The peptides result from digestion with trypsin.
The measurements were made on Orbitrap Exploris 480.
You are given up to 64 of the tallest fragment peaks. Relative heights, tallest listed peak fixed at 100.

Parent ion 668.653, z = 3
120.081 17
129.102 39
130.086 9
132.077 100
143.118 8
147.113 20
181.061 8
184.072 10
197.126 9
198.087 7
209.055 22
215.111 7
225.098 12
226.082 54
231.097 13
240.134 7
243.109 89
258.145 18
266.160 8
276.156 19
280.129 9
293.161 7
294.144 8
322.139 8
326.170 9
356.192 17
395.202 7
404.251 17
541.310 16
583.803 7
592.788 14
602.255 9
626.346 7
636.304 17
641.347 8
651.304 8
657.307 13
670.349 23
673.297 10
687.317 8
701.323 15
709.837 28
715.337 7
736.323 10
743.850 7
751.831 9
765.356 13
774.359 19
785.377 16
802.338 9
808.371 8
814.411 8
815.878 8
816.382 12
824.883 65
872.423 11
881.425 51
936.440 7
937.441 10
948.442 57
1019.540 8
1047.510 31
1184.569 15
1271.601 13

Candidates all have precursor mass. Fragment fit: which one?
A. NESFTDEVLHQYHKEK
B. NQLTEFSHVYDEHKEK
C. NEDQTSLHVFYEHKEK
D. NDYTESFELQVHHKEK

Best fit: B
Matched b and y ions by option: 4 for A, 18 for B, 5 for C and 4 for D.

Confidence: 0.99
Peak annotations: 243.11 = b2+, 824.88 = y13++, 948.44 = y7+, 226.08 = b2-NH3+, 881.43 = y14++, 129.10 = y1-H2O+, 1047.51 = y8+, 709.84 = y11++, 670.35 = y5+, 147.11 = y1+, 276.16 = y2+, 774.36 = y12++, 258.15 = y2-H2O+, 356.19 = b3+, 120.08 = imm. F, 404.25 = y3+, 636.30 = y10++, 541.31 = y4+, 785.38 = y6+, 1184.57 = y9+, 701.32 = y11-NH3++, 592.79 = y9++, 231.10 = int TE, 765.36 = y12-H2O++, 1271.60 = y10+, 816.38 = y13-H2O++ isotope, 225.10 = b2-H2O+, 872.42 = y14-H2O++, 130.09 = y1-NH3+, 266.16 = int HK, 815.88 = y13-H2O++, 715.34 = b6-H2O+, 395.20 = int EHK, 215.11 = a2+